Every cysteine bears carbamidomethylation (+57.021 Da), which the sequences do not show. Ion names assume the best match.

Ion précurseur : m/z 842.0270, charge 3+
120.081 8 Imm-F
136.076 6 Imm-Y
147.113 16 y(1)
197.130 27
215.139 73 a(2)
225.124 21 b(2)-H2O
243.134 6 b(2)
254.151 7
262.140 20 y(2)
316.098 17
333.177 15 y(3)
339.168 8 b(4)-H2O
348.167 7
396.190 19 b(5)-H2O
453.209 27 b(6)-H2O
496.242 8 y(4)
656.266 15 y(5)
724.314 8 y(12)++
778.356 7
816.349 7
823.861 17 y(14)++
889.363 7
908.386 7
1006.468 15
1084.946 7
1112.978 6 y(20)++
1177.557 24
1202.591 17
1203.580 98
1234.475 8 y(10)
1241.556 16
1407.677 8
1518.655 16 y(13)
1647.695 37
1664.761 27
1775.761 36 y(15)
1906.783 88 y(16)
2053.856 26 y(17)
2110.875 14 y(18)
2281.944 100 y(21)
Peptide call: ELGGGGFMEQAGRPYCSACYADK
Chance of being right: 0.99
Competing matches: -
Calculated mass: 2523.0617 Da; Intensity explained: 63%; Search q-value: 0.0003; Precursor neutral mass: 2523.059 Da

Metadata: The study covers Spodoptera frugiperda and Trichoplusia ni. Sample details: strain: High Five; material: cells; extract: tryptic peptides, high pH reversed-phase prefractionated; method: MaxQuant Andromeda peak list, HCD FTMS. Protease used: trypsin. Fragment m/z values are singly charged equivalents where a charge could be assigned, and as recorded otherwise.